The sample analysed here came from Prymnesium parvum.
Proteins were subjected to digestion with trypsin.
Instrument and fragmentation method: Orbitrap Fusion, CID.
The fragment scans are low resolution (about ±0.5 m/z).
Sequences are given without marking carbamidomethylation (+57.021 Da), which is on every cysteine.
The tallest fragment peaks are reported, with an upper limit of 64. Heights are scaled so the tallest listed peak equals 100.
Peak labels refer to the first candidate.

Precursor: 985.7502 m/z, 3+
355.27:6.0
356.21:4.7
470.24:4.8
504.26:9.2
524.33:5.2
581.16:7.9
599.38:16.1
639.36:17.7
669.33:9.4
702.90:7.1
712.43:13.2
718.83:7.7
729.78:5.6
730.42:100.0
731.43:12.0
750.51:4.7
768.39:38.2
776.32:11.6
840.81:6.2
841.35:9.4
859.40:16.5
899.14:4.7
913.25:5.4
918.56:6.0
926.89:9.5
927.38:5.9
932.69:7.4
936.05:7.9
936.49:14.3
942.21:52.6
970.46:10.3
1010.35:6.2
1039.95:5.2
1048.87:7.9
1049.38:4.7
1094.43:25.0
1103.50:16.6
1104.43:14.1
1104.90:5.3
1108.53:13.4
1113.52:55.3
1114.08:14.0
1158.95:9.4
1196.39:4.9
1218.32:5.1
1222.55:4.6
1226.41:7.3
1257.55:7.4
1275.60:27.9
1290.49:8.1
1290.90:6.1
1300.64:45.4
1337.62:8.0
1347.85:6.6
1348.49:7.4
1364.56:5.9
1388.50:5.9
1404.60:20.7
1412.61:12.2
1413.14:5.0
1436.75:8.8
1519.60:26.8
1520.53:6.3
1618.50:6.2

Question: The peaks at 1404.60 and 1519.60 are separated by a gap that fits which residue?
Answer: The step is 115.00; aspartate (D) has residue mass 115.03 and matches it.

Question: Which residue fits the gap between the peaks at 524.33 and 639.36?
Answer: The gap comes to 115.03. The residue that fits is aspartate (D), residue mass 115.03.

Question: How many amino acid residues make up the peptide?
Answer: 27 amino acid residues.

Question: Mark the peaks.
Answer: [(504.26, "y(4)"), (730.42, "y(6)"), (859.40, "y(7)"), (1103.50, "y(9)"), (1275.60, "y(11)"), (1404.60, "y(12)"), (702.90, "y(12)²⁺"), (1519.60, "y(13)"), (1010.35, "y(18)²⁺"), (1094.43, "y(20)²⁺"), (1158.95, "y(21)²⁺"), (1300.64, "y(24)²⁺"), (1364.56, "y(25)²⁺"), (524.33, "b(5)"), (639.36, "b(6)"), (768.39, "b(7)"), (936.49, "b(9)"), (1108.53, "b(11)"), (1222.55, "b(12)"), (1337.62, "b(13)"), (669.33, "b(13)²⁺"), (1436.75, "b(14)"), (718.83, "b(14)²⁺"), (776.32, "b(15)²⁺"), (840.81, "b(16)²⁺"), (926.89, "b(18)²⁺"), (1048.87, "b(20)²⁺"), (1113.52, "b(21)²⁺"), (1290.49, "b(24)²⁺"), (942.21, "b(26)³⁺"), (712.43, "y(6)-H2O"), (970.46, "y(8)-H2O"), (1257.55, "y(11)-H2O"), (1039.95, "b(20)-H2O²⁺"), (1412.61, "b(26)²⁺ or y(26)-H2O²⁺"), (731.43, "y(6) isotope"), (1104.43, "y(9) isotope"), (1520.53, "y(13) isotope")]

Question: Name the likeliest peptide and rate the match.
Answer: LNKPADEPAGDNDVDEGDDEEPEKDEL
ID confidence: secure

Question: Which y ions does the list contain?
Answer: y4, y6, y7, y9, y11, y12, y13, y18, y20, y21, y24 and y25.

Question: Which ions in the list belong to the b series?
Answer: b5, b6, b7, b9, b11, b12, b13, b14, b15, b16, b18, b20, b21, b24 and b26.

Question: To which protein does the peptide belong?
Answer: Calreticulin (AB1Y20_008697, A0AB34IS83), residues 365 to 391.

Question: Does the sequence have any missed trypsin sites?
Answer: Total missed: 1 (after K24).